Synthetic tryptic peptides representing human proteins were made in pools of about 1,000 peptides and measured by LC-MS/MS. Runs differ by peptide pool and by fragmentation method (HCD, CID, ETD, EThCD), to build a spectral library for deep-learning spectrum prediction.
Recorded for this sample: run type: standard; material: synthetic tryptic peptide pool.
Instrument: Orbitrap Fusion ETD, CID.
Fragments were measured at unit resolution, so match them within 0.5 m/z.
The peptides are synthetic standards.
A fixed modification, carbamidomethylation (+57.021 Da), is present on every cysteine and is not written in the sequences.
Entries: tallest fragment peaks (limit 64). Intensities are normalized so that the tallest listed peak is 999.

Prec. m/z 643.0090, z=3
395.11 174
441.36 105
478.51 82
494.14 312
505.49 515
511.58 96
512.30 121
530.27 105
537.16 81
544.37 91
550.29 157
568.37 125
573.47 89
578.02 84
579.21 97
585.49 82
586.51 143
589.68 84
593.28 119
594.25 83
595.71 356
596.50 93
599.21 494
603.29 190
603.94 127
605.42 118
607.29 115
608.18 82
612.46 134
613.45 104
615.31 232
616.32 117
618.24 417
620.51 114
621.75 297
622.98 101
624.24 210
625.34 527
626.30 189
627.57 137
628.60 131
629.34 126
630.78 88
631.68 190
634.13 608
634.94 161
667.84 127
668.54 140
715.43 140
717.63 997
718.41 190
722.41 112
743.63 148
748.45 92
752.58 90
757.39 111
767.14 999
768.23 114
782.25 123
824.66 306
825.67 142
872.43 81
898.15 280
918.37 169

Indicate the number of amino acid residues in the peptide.
It contains 19 residues.

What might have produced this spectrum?
HLLHLPGLGAPVEVVDM[Oxidation]GG [very strong]

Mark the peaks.
b15 2+ = 767.14 | b14 2+ = 717.63 | b10 2+ = 505.49 | b17 3+ = 599.21 | b18 3+ = 618.24 | y5 = 494.14 | b16 2+ = 824.66 | b17 2+ = 898.15 | b12 2+ = 603.29 | y4 = 395.11 | y9 = 918.37 | b13 2+ = 667.84 | y6 = 593.28 | y7 = 722.41 | b8 2+ = 441.36

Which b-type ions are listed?
b8, b10, b12, b13, b14, b15, b16, b17 and b18.